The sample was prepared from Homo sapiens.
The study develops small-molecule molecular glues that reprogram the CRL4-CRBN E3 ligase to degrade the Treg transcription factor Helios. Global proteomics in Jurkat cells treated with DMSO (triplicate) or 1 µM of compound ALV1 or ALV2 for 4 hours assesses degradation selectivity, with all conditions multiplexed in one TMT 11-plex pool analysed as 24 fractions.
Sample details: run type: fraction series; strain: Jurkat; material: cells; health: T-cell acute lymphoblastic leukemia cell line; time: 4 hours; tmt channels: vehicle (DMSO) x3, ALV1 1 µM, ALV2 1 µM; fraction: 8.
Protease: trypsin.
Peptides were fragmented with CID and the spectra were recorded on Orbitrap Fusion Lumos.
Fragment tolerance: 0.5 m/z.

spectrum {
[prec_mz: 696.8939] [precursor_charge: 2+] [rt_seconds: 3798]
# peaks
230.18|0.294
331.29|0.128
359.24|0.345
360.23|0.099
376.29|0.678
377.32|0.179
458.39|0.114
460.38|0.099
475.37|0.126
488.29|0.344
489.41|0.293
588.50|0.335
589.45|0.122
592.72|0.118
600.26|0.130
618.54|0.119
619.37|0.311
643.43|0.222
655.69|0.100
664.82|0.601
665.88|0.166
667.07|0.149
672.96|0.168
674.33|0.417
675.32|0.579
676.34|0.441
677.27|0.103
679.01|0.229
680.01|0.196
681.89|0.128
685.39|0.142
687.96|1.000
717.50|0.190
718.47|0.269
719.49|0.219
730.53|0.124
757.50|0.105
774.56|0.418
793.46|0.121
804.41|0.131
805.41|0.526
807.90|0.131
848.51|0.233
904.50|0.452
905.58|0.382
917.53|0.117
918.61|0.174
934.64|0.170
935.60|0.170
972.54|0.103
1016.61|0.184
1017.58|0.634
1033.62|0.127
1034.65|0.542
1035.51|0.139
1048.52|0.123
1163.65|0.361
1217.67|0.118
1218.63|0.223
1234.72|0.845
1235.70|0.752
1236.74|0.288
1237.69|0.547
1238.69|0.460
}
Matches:
1) [TMT6plex]-EEMGEVLK[TMT6plex] - 50%
2) [TMT6plex]-EEMGEVIK[TMT6plex] - 50%
I/L variants: identical fragment masses.
Measured neutral mass: 1391.773 Da
Fragment assignments (first sequence): p-H2O(2+) at 687.96; y1 at 376.29; b7 at 1017.58; y7 at 1034.65; b5 at 805.41; b6 at 904.50; y5 at 774.56; y6 at 905.58; b1 at 359.24; b2 at 488.29; y3 at 588.50; b3 at 619.37; y2 at 489.41; y4 at 717.50; y7-H2O at 1016.61; y1 M+1 at 377.32; y7 M+1 at 1035.51; a1 at 331.29; y3 M+1 at 589.45; y5-NH3 at 757.50; b1 M+1 at 360.23; a2 at 460.38